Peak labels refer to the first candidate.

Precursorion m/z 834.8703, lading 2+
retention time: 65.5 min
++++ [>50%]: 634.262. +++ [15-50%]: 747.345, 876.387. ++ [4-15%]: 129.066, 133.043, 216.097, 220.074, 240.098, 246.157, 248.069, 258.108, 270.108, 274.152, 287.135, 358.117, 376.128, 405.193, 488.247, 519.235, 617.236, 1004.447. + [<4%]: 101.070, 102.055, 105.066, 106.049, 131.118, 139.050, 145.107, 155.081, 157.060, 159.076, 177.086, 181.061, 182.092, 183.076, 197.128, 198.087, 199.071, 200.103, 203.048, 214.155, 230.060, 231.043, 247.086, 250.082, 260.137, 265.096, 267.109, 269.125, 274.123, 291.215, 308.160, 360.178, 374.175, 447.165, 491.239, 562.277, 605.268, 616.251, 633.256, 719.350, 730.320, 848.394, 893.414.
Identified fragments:
  106.05 y1
  177.09 y2
  274.15 b1
  405.19 b2
  519.24 b3
  634.26 b4
  747.35 b5
  876.39 b6
  1004.45 b7
  159.08 y2-H2O
  287.14 y3-H2O
  616.25 b4-H2O
  617.24 b4-NH3
  730.32 b5-NH3
  246.16 a1
  491.24 a3
  719.35 a5
  848.39 a6
  198.09 internal-SQ-H2O
  200.10 internal-QA
  216.10 internal-SQ
  220.07 internal-C(+57.02)S-CO
  230.06 internal-C(+57.02)S-H2O
  240.10 internal-EQ-H2O
  248.07 internal-C(+57.02)S
  258.11 internal-EQ
  274.12 internal-IC(+57.02)
  358.12 internal-C(+57.02)SQ-H2O
  376.13 internal-C(+57.02)SQ
  447.17 internal-C(+57.02)SQA
  101.07 Q immonium
  102.06 E immonium
  133.04 C(cam) immonium
Best candidate: (+144.10)-EMNDIEQIC(+57.02)SQAS
Reliability: 0.99
Mods: an iTRAQ 4-plex tag on the N-terminus and carbamidomethylation on C9 | Elemental formula: C63[13C]3H109N18[15N]O27S2 | Theoretical neutral mass: 1667.7253 Da | Matched intensity: 79% | Cleavages seen: 9 of 12 | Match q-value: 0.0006 | From protein: Xaa-Pro aminopeptidase 3 (XPNPEP3, Q9NQH7) | Order taken from the database: I8-Q11

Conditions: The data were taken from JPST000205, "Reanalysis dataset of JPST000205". The analysed material came from Homo sapiens. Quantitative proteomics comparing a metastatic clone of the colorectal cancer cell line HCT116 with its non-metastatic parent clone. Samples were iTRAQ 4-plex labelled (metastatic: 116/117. The sample: strain: HCT116; material: cells; health: colorectal cancer; itraq mix: metastatic clone (116, 117) vs non-metastatic parent clone (114, 115). Digested with trypsin. The mass spectrometer was LTQ Orbitrap Velos.